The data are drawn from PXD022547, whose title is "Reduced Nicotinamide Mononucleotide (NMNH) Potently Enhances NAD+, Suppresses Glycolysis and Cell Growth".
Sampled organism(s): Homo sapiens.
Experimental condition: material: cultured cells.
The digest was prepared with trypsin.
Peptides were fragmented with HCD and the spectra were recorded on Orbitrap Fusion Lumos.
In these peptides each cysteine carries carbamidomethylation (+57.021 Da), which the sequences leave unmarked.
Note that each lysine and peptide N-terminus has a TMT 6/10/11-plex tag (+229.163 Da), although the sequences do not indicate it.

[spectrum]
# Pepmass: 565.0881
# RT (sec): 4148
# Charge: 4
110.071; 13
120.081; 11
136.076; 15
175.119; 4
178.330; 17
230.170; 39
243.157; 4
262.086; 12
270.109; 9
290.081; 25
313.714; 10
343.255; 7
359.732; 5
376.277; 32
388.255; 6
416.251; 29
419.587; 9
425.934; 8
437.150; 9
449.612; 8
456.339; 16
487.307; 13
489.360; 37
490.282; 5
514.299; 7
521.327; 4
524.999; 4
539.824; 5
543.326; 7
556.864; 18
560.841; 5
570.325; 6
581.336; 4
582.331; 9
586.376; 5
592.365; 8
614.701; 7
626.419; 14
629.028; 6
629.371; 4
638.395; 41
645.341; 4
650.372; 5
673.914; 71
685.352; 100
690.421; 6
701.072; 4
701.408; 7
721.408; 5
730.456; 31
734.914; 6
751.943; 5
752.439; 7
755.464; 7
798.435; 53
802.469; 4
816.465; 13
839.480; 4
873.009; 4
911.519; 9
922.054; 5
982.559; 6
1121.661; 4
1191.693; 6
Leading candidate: WPGDILAYKEHLK (99%)
Mods: only the fixed ones | Elemental formula: C99[13C]12H172N21[15N]3O25 | Error: -0.3 ppm | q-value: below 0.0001 | Source protein: ATP-binding cassette sub-family F member 2 (ABCF2, Q9UG63) | Protein positions: 594-606
Fragment matches:
110.071 imm H
136.076 imm Y
230.170 tag ion
270.109 internal PGD
313.714 y3++
376.277 y1
388.255 a1
416.251 b1
425.934 y6+++
449.612 y7+++
487.307 y8+++
489.360 y2
521.327 internal YK
524.999 y9+++
556.864 y5++
570.325 b3
592.365 internal AYK
614.701 y12+++
626.419 y3
638.395 y6++
650.372 internal YKE
673.914 y7++
685.352 b4
721.408 internal AYKE
730.456 y8++
751.943 b9++
752.439 b9++ isotope
755.464 y4
798.435 b5
816.465 b10++
911.519 b6
982.559 b7